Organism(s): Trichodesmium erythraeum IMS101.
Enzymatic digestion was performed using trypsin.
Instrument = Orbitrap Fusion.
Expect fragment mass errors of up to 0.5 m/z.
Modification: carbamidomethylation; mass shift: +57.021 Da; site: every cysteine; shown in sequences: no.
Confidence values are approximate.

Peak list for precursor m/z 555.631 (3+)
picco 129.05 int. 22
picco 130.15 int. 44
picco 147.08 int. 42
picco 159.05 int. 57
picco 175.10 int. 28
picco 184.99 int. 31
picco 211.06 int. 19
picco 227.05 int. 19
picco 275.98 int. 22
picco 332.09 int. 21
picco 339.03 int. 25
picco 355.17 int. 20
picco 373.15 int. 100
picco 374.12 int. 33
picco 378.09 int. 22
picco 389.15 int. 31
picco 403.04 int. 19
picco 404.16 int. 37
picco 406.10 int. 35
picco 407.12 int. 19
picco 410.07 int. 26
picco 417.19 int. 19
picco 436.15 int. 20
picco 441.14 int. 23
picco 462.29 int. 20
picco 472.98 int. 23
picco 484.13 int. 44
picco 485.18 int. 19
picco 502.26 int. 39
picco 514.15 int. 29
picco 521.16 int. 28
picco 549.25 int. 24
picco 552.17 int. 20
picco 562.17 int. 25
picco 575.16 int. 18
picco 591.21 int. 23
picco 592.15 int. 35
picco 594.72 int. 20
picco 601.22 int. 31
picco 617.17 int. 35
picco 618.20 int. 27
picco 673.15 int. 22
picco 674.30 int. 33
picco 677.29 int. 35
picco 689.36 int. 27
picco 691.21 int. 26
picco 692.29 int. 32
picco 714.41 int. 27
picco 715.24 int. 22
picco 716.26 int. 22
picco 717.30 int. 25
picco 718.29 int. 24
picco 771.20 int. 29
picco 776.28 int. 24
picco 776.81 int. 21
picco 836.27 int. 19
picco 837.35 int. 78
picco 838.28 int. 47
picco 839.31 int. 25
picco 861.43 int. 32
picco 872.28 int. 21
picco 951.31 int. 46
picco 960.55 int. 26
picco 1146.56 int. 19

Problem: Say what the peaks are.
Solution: {"147.08": "y1 +K", "275.98": "y2 +E", "373.15": "y3 +P", "502.26": "y4 +E", "601.22": "y5 +V", "714.41": "y6 +L", "861.43": "y7 +F", "960.55": "y8 +V", "1146.56": "y9 +W", "776.28": "y13++", "211.06": "b2 +IP", "951.31": "b8", "129.05": "y1-H2O", "355.17": "y3-H2O", "159.05": "Imm-W", "374.12": "y3 13C"}

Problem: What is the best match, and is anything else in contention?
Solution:
1) IPGNHWVFLVEPEK - confident, 99%

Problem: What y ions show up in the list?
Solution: y1, y2, y3, y4, y5, y6, y7, y8, y9 and y13.

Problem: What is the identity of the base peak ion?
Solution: m/z 373.15: y3, the last 3 residues (PEK), charge 1+.

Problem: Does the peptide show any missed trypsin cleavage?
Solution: There are none.

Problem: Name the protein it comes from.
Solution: Alpha/beta hydrolase fold (Tery_3526, Q10YQ9), residues 258 to 271.